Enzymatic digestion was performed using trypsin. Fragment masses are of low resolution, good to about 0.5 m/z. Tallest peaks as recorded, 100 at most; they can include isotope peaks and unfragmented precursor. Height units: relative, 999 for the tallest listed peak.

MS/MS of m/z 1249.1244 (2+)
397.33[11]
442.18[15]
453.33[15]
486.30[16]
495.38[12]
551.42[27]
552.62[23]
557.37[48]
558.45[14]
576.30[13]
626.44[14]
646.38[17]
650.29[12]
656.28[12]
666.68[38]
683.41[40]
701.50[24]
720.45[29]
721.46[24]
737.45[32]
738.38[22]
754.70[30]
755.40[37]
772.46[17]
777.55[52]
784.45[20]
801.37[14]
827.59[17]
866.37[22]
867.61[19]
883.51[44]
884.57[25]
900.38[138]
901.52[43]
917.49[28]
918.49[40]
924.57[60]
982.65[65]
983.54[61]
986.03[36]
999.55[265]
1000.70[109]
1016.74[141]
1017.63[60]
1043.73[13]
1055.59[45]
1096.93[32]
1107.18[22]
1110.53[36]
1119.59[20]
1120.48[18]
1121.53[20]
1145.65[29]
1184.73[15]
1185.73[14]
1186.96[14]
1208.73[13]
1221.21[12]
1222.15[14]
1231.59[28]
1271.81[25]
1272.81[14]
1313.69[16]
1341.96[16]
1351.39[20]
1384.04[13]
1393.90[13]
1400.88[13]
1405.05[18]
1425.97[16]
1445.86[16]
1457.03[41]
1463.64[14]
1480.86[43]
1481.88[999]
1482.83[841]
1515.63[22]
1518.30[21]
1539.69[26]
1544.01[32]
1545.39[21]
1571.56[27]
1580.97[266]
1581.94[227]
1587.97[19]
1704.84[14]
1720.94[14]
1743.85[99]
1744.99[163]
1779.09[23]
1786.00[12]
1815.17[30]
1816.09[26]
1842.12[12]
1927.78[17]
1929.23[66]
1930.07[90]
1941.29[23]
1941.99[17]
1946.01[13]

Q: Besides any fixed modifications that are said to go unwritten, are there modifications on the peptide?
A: Yes, the peptide bears a heavy SILAC label on R23.

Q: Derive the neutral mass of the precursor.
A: 2496.234 Da, i.e. (m/z − 1.00728) × 2.

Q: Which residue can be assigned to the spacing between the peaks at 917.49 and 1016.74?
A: The separation is 99.25, consistent with valine (V) at residue mass 99.07.

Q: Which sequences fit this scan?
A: {"GNAQVVNAYVPLSEMFGYATSLR[Label:13C(6)15N(4)]": "near certain"}

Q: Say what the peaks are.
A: y5 557.37; y6 720.45; y7 777.55; y8 924.57; y9 1055.59; y11 1271.81; y13 1481.88; y14 1580.97; y15 1743.85; b7 683.41; b9 917.49; b10 1016.74; b16 1720.94; b6-H2O 551.42; b8-NH3 737.45; b9-NH3 900.38; b10-NH3 999.55; y5+i 558.45; b9-NH3+i 901.52; b10-NH3+i 1000.70; b10+i 1017.63; y11+i 1272.81; y13+i 1482.83; y14+i 1581.94